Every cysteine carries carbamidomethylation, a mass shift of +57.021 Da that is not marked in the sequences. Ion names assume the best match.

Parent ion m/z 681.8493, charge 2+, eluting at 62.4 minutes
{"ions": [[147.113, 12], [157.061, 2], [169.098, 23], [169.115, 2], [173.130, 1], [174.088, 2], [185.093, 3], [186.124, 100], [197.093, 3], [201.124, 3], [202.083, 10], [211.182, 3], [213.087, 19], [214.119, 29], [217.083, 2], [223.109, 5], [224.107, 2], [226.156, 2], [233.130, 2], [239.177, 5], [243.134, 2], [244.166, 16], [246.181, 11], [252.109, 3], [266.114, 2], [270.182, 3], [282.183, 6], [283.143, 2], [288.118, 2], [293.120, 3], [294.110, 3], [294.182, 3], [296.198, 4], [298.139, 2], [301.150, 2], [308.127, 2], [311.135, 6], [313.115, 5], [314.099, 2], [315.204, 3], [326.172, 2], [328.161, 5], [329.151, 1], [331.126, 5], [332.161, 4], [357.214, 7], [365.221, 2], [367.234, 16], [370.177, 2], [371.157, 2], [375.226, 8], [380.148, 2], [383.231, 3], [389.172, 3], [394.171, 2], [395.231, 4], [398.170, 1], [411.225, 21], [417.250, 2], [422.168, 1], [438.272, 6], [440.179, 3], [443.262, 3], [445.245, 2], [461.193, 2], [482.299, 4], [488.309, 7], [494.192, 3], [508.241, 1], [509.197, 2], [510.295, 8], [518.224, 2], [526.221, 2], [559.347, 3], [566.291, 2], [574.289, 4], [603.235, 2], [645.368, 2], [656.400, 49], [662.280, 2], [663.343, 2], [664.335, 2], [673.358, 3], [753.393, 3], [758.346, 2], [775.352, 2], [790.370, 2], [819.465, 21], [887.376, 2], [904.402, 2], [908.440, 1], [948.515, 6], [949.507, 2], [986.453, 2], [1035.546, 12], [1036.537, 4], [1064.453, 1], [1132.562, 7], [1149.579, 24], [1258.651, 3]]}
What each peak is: 147.11: y1 +K, 246.18: y2 +V, 375.23: y3 +E, 488.31: y4 +I, 559.35: y5 +A, 656.40: y6 +P, 819.47: y7 +Y, 948.52: y8 +E, 1035.55: y9 +S, 1149.58: y10 +N, 214.12: b2 +NV, 328.16: b3 +N, 357.21: y3-H2O, 1132.56: y10-NH3, 566.29: y10-H2O^2+, 197.09: b2-NH3, 311.14: b3-NH3, 398.17: b4-NH3, 526.22: b5-H2O, 186.12: a2, 169.10: int. PA, 174.09: int. NS-CO, 202.08: int. NS, 217.08: int. SE, 243.13: int. IE, 282.18: int. PAI, 283.14: int. VNS-H2O, 301.15: int. VNS, 313.12: int. NSE-H2O, 331.13: int. NSE, 332.16: int. YPA, 380.15: int. SEY, 411.23: int. PAIE, 445.25: int. YPAI, 494.19: int. NSEY, 510.30: int. PAIEV
Peptide candidates:
1. NVNSEYPAIEVK	almost certain, 99%
PTMs: none | Theoretical neutral mass: 1361.6827 Da | Error: +1.0 ppm | Intensity explained: 68% | Bonds covered: 10 of 11 | Neutral mass: 1361.684 Da | Residues the ladder does not order: N1-V2

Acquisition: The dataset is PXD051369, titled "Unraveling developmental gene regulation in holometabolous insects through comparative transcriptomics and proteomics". Organism: Bombyx mori. Conditions of this sample: material: whole animal; time: pupa, day 3 post-pupation; stage: pupa. Peptides were produced with trypsin as the protease. Recorded with HCD fragmentation (instrument: Orbitrap Exploris 480).